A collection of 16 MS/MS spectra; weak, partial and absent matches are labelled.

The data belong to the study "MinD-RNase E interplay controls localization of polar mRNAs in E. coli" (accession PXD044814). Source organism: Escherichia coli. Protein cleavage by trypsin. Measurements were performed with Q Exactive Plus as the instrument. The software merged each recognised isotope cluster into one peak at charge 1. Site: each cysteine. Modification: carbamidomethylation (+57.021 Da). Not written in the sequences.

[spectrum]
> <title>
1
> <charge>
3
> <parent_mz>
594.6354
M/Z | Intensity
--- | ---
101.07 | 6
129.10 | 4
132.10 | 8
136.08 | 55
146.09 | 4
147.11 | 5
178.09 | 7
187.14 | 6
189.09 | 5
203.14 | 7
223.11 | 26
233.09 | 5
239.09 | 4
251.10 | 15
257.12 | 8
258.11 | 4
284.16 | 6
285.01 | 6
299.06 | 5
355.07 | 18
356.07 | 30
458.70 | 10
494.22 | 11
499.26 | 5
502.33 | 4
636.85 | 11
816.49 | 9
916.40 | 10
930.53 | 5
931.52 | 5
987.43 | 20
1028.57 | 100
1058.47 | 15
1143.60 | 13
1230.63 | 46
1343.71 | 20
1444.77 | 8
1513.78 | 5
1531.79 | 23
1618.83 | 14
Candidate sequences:
* YSSTISDPDTNVKQVK	high, 99%
Intensity explained: 65%
Marked peaks: 147.11 = y1; 502.33 = y4; 816.49 = y7; 931.52 = y8; 1028.57 = y9; 1143.60 = y10; 1230.63 = y11; 1343.71 = y12; 1444.77 = y13; 1531.79 = y14; 1618.83 = y15; 251.10 = b2; 129.10 = y1-H2O; 1513.78 = y14-H2O; 233.09 = b2-H2O; 223.11 = a2; 189.09 = internal ST; 101.07 = immonium Q; 136.08 = immonium Y

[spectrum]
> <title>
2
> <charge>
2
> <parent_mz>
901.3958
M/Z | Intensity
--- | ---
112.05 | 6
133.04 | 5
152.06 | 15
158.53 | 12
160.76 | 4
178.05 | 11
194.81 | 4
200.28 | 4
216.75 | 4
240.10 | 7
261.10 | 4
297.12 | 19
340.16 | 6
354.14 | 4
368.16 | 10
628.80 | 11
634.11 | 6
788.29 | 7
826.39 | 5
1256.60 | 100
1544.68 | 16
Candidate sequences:
* EQGACPWFNETTYAK	low, 60%
Marked peaks: 826.39 = y7; 1256.60 = y10; 628.80 = y10(2+); 1544.68 = y13; 240.10 = b2-H2O; 297.12 = b3-H2O; 368.16 = b4-H2O; 133.04 = immonium C(cam)

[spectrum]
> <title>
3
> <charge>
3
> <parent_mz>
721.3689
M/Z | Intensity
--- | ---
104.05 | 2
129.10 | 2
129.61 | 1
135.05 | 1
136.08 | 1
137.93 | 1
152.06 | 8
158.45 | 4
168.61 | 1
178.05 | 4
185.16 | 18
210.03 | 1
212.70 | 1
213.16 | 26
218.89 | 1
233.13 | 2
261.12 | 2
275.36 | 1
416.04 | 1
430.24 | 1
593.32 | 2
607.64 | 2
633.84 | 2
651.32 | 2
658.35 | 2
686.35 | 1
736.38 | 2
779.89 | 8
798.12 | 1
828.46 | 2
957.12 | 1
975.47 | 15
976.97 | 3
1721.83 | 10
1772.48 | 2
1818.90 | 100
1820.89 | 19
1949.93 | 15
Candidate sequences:
* VIMPYSTADGGNKGIDISAPR	fairly high, 90%
Intensity explained: 76%
Marked peaks: 430.24 = y4; 658.35 = y6; 828.46 = y8; 736.38 = y15(2+); 779.89 = y16(2+); 1721.83 = y17; 1818.90 = y18; 1949.93 = y19; 975.47 = y19(2+); 213.16 = b2; 185.16 = a2; 233.13 = internal PY-CO; 261.12 = internal PY; 104.05 = immonium M; 136.08 = immonium Y

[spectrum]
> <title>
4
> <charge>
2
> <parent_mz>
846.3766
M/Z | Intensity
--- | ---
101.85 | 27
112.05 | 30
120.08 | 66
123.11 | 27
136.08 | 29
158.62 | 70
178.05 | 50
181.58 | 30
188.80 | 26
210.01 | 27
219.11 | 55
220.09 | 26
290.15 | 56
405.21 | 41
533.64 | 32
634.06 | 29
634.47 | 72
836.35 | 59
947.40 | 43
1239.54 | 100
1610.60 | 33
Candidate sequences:
* FAAYFQQGNMESNGK	fairly high, 90%
Intensity explained: 48%
Marked peaks: 405.21 = y4; 836.35 = y8; 1239.54 = y11; 219.11 = b2; 290.15 = b3; 947.40 = y9-NH3; 120.08 = immonium F; 136.08 = immonium Y

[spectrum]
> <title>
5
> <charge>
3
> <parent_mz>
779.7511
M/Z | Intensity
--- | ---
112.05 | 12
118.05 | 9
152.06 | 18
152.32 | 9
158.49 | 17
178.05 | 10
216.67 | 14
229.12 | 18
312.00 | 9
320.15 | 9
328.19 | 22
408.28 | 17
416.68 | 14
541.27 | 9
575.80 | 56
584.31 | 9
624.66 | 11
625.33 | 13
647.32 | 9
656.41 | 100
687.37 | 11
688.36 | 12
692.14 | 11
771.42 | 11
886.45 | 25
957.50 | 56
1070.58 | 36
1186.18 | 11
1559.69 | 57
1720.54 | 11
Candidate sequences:
* AQSHAILTSSATVLADDPALTVR	low, 60%
Marked peaks: 656.41 = y6; 886.45 = y8; 957.50 = y9; 1070.58 = y10; 575.80 = b12-H2O(2+); 625.33 = b13-H2O(2+)

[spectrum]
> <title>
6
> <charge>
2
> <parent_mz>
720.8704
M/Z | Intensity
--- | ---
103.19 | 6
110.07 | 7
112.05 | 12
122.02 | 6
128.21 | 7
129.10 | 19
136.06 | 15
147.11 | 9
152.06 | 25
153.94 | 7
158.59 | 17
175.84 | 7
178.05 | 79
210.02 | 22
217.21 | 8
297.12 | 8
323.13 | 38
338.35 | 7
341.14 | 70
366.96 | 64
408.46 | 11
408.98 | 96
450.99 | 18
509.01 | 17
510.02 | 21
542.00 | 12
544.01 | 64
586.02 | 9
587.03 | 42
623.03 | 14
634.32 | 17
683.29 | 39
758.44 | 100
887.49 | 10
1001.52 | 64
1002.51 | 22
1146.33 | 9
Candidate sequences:
* [Gln->pyro-Glu]-QTQVNEPGTVVASK	fairly high, 90%
Intensity explained: 35%
Marked peaks: 147.11 = y1; 758.44 = y8; 887.49 = y9; 1001.52 = y10; 341.14 = b3; 683.29 = b6; 129.10 = y1-H2O; 323.13 = b3-H2O

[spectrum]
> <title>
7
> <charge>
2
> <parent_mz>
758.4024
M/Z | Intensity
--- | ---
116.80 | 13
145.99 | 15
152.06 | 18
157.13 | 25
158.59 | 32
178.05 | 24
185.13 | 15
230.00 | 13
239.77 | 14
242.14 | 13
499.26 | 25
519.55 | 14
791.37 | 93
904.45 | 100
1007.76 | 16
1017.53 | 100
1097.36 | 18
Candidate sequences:
* LAAGWLIDQCQLK	fairly high, 90%
Intensity explained: 66%
Marked peaks: 791.37 = y6; 904.45 = y7; 1017.53 = y8; 185.13 = b2; 499.26 = b5; 157.13 = a2

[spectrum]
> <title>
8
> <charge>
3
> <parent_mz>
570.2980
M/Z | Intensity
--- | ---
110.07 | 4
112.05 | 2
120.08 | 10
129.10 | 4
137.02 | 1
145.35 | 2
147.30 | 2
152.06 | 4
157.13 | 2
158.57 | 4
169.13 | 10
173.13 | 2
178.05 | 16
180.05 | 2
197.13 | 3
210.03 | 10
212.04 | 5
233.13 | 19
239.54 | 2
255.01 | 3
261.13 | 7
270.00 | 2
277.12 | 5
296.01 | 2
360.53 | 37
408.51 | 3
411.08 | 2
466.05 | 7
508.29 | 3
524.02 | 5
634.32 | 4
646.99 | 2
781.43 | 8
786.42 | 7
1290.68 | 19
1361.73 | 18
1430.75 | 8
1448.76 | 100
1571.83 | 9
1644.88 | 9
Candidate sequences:
* M[Oxidation]LSAFQLENNRLTR	fairly high, 90%
Intensity explained: 54%
Marked peaks: 508.29 = y8(2+); 1290.68 = y10; 1361.73 = y11; 1448.76 = y12; 781.43 = y13(2+); 261.13 = b2; 1430.75 = y12-H2O; 197.13 = b2-CH4SO; 233.13 = a2; 120.08 = immonium F

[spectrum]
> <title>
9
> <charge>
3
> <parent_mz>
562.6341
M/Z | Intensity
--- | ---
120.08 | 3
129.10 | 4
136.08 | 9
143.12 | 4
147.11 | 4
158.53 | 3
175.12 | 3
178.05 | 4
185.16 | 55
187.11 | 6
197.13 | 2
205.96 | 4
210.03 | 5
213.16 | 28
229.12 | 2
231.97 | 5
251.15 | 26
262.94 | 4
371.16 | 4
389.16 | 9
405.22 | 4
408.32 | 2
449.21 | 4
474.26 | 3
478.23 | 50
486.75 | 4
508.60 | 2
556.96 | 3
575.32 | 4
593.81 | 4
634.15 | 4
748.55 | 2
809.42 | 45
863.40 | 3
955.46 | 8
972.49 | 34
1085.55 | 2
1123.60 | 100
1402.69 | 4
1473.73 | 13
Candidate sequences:
* LVATDTIYPHTGQAAK	high, 99%
Intensity explained: 60%
Marked peaks: 147.11 = y1; 474.26 = y5; 575.32 = y6; 809.42 = y8; 405.22 = y8(2+); 972.49 = y9; 486.75 = y9(2+); 1085.55 = y10; 593.81 = y11(2+); 1402.69 = y13; 1473.73 = y14; 213.16 = b2; 129.10 = y1-H2O; 955.46 = y9-NH3; 478.23 = y9-NH3(2+); 185.16 = a2; 556.96 = prec-NH3(3+); 389.16 = internal ATDT; 136.08 = immonium Y

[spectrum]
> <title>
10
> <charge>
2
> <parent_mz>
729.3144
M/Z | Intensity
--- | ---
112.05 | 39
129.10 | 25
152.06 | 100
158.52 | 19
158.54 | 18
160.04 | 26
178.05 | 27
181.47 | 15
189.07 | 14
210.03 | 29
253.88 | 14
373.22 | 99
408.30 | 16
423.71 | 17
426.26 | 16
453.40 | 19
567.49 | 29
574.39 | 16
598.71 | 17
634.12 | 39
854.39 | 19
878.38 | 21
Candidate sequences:
* GIDM[Oxidation]FDCVMPTR	low, 60%
Marked peaks: 373.22 = y3; 878.38 = y7

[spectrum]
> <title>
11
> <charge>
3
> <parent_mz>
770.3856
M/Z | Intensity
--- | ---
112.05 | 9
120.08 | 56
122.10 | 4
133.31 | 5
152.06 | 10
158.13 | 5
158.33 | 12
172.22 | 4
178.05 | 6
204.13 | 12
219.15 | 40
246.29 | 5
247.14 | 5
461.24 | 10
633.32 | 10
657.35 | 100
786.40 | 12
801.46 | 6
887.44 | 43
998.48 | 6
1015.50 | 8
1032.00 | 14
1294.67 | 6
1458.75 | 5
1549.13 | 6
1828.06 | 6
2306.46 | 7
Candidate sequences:
* FVAQQKVDSSGFQTEPVAADGK	fairly high, 90%
Intensity explained: 76%
Marked peaks: 204.13 = y2; 461.24 = y5; 657.35 = y7; 786.40 = y8; 887.44 = y9; 1015.50 = y10; 1032.00 = y20(2+); 247.14 = b2; 801.46 = b7; 998.48 = y10-NH3; 219.15 = a2; 120.08 = immonium F

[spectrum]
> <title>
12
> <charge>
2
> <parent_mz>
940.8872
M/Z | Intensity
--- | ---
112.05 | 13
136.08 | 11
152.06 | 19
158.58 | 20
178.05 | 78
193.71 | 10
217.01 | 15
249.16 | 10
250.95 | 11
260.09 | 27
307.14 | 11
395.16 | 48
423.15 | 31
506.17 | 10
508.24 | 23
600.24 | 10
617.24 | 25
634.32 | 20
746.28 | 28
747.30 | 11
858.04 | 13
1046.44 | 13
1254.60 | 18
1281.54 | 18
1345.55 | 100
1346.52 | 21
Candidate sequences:
* GSDYIGDQDAIEYM[Oxidation]CK	fairly high, 90%
Intensity explained: 49%
Marked peaks: 307.14 = y2; 617.24 = y4; 746.28 = y5; 1345.55 = y11; 260.09 = b3; 423.15 = b4; 1281.54 = y11-CH4SO; 395.16 = a4; 136.08 = immonium Y

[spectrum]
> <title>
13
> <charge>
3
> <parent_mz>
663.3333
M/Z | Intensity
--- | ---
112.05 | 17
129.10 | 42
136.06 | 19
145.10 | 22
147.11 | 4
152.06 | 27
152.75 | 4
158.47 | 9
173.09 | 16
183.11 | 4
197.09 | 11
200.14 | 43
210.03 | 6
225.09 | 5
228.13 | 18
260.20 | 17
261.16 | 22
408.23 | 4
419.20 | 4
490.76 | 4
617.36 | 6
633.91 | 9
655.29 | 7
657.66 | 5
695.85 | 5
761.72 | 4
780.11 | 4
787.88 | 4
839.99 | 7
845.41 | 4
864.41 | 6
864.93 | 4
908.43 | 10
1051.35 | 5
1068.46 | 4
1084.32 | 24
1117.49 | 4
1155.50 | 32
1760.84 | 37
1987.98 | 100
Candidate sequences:
* NLADGKGAADGTNWKIDNK	fairly high, 90%
Intensity explained: 49%
Marked peaks: 147.11 = y1; 261.16 = y2; 617.36 = y5; 845.41 = y16(2+); 1760.84 = y17; 228.13 = b2; 864.41 = b17(2+); 129.10 = y1-H2O; 200.14 = a2; 657.66 = prec-NH3(3+); 1987.98 = prec

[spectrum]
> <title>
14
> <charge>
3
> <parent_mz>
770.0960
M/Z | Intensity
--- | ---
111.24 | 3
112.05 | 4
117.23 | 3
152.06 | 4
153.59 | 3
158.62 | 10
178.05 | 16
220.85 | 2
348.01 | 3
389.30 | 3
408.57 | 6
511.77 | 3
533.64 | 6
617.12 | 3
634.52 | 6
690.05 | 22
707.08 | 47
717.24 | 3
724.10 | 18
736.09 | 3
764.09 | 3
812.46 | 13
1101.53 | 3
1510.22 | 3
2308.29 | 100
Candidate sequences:
* IQQQQRETSAVVKTVTPAAPR	low, 60%
Marked peaks: 812.46 = y8; 764.09 = prec-H2O(3+); 2308.29 = prec

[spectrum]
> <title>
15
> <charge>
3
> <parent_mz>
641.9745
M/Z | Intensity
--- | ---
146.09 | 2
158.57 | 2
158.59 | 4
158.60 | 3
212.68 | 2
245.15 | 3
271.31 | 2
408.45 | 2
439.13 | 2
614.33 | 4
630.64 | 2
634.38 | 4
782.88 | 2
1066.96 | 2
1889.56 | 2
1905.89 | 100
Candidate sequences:
* QCAVKQYQNAEDTRGR	low, 60%
Marked peaks: 245.15 = y4(2+); 782.88 = y13(2+)

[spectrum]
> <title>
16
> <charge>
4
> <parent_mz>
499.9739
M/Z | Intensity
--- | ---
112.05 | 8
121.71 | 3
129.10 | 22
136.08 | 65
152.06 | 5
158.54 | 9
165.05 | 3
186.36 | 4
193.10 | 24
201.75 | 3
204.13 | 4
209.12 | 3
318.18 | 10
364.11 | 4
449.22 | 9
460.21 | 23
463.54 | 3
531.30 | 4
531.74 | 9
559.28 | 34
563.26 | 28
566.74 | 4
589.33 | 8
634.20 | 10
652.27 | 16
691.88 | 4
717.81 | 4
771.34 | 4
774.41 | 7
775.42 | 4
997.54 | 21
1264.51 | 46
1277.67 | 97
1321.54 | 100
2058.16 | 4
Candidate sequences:
* RSCREGVCGSDGLNMNGK	fairly high, 90%
Intensity explained: 42%
Marked peaks: 204.13 = y2; 318.18 = y3; 449.22 = y4; 563.26 = y5; 531.74 = b9(2+); 1264.51 = b11; 1321.54 = b12; 717.81 = b13(2+); 129.10 = y1-H2O; 566.74 = b10-NH3(2+); 652.27 = b12-H2O(2+)